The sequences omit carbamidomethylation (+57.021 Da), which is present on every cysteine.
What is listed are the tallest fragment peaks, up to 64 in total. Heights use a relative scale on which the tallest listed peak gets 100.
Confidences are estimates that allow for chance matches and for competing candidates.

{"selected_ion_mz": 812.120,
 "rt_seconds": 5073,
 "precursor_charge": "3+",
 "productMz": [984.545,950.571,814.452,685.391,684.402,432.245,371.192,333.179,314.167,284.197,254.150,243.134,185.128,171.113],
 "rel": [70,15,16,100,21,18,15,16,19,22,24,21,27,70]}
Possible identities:
#1 VAIEAPLKQIAMNAGLEPGVVAN(+0.98)K | very likely, 85%
Molecular formula: C108H184N28O33S
Intensity explained: 88%
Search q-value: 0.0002
Measured neutral mass: 2433.338 Da
Residues the ladder does not order: V1-A2, E4-Q9, I10-A14, G15-E17, P18-V20, A22-K24
Interpreted peaks: 685.391 -> y7+; 984.545 -> y10+; 171.113 -> b2+; 185.128 -> int. AI; 254.150 -> int. PGV; 284.197 -> b3+; 243.134 -> int. IE; 432.245 -> y4+; 333.179 -> y3+; 950.571 -> b9+; 371.192 -> int. AGLE

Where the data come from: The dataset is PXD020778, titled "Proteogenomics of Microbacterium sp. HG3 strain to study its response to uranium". Source species: Microbacterium sp. Experimental condition: strain: HG3. Protease: trypsin. Instrument for these spectra: Q Exactive HF.